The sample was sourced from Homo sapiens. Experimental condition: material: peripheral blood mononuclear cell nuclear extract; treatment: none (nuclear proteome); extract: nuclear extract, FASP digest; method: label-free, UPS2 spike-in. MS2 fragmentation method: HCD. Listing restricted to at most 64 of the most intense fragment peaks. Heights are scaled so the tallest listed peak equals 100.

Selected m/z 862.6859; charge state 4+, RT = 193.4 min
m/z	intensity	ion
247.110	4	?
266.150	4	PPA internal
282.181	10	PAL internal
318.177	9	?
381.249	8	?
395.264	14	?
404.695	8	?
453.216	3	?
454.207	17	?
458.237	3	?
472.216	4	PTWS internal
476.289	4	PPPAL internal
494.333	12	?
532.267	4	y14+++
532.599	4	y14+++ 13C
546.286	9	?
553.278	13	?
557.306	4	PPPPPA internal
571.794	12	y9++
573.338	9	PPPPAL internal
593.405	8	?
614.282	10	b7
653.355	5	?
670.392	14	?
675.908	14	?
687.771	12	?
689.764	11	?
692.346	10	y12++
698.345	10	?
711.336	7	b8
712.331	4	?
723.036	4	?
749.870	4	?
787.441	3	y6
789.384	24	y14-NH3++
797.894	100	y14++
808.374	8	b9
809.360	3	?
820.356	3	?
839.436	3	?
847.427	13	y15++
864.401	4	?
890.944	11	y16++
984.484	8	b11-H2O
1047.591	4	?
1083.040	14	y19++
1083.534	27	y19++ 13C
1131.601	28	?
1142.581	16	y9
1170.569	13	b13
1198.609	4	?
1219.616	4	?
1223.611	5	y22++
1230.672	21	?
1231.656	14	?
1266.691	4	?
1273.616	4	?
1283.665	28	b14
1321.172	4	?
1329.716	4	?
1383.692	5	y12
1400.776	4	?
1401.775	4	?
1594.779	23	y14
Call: EALEGGGPPPPPALPTWSVPNGPSPEEVEQQKR (prob. 90%)
Formula: C153H235N41O50; Monoisotopic mass: 3446.7106 Da; Error: +1.1 ppm; Matched intensity: 56%